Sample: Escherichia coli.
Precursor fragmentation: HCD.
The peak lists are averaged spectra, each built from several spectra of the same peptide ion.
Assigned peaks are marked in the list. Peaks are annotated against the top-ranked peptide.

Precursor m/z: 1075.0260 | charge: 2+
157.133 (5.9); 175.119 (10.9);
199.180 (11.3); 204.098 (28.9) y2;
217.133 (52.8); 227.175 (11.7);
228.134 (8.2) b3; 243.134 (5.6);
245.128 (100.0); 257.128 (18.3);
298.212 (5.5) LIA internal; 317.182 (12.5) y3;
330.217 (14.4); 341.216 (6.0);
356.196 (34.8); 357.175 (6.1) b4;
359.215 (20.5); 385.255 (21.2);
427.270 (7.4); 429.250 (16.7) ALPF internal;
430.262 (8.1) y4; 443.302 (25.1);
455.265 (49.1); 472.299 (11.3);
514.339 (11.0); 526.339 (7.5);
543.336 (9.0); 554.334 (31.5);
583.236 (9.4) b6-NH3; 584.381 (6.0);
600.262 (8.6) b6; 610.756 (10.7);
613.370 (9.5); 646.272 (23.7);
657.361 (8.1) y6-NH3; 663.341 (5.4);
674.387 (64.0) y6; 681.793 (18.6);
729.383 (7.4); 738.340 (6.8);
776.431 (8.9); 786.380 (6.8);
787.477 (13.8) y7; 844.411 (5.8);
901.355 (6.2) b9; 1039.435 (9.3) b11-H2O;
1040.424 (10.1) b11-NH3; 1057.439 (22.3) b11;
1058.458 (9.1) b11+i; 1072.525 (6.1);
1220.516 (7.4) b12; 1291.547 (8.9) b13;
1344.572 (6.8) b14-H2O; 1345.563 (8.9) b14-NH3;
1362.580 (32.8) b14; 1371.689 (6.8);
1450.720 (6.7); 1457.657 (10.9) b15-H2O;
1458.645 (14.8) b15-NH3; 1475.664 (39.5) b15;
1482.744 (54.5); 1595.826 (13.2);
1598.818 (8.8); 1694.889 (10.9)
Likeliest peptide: GGLENEDADGVYAALPFLIAN
Estimated confidence: 0.99
Mods: none
Calculated mass: 2148.0375 Da
Explained intensity: 36%
Cleavages seen: 12 of 20